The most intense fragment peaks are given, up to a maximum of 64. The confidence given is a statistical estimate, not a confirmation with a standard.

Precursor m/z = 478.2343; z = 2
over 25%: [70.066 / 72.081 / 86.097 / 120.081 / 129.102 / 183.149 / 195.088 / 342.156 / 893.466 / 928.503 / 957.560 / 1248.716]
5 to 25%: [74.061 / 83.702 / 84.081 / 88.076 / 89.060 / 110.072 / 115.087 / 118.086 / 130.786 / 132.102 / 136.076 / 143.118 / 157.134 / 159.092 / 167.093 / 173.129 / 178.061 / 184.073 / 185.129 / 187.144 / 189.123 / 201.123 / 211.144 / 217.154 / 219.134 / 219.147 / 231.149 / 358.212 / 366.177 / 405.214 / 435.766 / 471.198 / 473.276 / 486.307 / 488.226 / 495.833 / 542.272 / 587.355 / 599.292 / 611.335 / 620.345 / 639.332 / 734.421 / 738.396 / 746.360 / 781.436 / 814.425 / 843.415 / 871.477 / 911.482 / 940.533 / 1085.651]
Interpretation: GHTDAVWGL - 75%; alternatively anything else - 25%
Ions assigned:
72.081  Imm-V
74.061  Imm-T
86.097  Imm-L/I
110.072  Imm-H
132.102  y(1)
159.092  Imm-W
167.093  a(2)
189.123  y(2)
195.088  b(2)

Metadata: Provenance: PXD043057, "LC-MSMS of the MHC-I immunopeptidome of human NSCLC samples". Sample from Homo sapiens. The sample: material: lung tumor tissue; clinical group: non-small cell lung carcinoma; extract: MHC class I immunoprecipitation (W6/32), eluted peptides. Data were acquired on peptides that had not been treated with a protease. Mass spectrometer used: orbitrap.